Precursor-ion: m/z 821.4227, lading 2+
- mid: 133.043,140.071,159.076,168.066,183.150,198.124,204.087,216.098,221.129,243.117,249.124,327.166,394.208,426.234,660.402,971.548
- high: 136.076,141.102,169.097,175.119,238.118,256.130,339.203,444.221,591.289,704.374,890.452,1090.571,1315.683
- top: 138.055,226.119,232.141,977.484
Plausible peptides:
1. GTPAPQISWIFPDGR | 99%
Modified residues: none
Formula: C76H112N20O21
Error: -0.1 ppm
Bond coverage: 11 of 14
Source protein: Matrix remodeling associated 5 (MXRA5, F6PJV0)
Precursor neutral mass: 1640.831 Da
Stretches of unproven order: G1-T2, P5-Q6, P12-D13
Marked peaks: 141.102 is internal PA-CO | 159.076 is b2 | 169.097 is internal PA | 175.119 is y1 | 198.124 is internal PQ-CO | 226.119 is internal PQ | 232.141 is y2 | 238.118 is b3-H2O | 256.130 is b3 | 327.166 is b4 | 339.203 is internal PQI | 394.208 is internal PAPQ | 426.234 is internal PQIS | 444.221 is y4 | 591.289 is y5 | 704.374 is y6 | 890.452 is y7 | 977.484 is y8 | 1090.571 is y9 | 1315.683 is y11

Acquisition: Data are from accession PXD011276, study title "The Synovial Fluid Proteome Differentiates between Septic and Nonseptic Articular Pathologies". Organism of origin: Equus caballus. Recorded for this sample: material: synovial fluid; health: osteoarthritis; extract: ProteoMiner low-abundance protein enrichment, on-bead tryptic digest. Proteolysis was carried out with trypsin. The instrument in this experiment was Q Exactive.